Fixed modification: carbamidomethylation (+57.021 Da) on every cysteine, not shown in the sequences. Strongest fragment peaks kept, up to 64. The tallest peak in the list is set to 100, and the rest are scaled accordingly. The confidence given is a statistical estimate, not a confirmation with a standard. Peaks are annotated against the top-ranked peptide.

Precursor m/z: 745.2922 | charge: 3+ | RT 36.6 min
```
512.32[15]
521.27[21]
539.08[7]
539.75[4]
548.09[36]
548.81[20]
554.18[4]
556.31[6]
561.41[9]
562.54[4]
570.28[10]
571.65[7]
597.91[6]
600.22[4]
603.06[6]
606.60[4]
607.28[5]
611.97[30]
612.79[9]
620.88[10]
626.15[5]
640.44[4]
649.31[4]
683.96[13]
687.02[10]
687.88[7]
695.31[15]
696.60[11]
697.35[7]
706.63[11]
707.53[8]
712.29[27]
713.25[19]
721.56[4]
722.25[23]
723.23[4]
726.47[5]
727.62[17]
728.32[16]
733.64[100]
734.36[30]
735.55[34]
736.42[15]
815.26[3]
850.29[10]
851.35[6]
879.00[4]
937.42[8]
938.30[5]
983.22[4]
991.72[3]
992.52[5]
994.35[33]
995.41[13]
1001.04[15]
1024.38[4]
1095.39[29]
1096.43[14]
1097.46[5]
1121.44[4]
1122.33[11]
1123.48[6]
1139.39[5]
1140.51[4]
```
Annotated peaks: 548.09 -> y10 2+ | 994.35 -> y9 | 611.97 -> b11-H2O 2+ | 1095.39 -> y10 | 722.25 -> y6 | 1001.04 -> b18 2+ | 1096.43 -> y10 13C | 683.96 -> y13 2+ or b13-H2O 2+ | 570.28 -> b10 2+ | 620.88 -> b11 2+ | 850.29 -> y7 | 561.41 -> b10-H2O 2+ | 937.42 -> y8 | 571.65 -> b11-H3PO4 2+ | 539.08 -> b4 | 597.91 -> y11 2+ | 851.35 -> y7 13C | 938.30 -> y8 13C | 607.28 -> y5 | 1139.39 -> b10 | 723.23 -> y6 13C | 649.31 -> b12 2+ | 983.22 -> b8 | 879.00 -> b16 2+ | 600.22 -> b12-H3PO4 2+ | 1140.51 -> b10 13C
Leading candidate: QKS[+79.9663]DAEEDGVTGSQDEEDSK, 0.99
Mods: phosphorylation on S3
Calculated monoisotopic mass: 2232.8543 Da
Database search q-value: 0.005
Protein match: Calnexin (Canx, P35564)
Order taken from the database: Q1-D4, A5-D8, E17-D18, S19-K20

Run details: The biological material was derived from Mus musculus. Sample details: material: hippocampus; time: 9 months of age; extract: TiO2-enriched phosphopeptides. Digested with trypsin. Setup: LTQ Orbitrap Elite, CID. Low-resolution MS/MS; allow 0.5 m/z on fragment masses.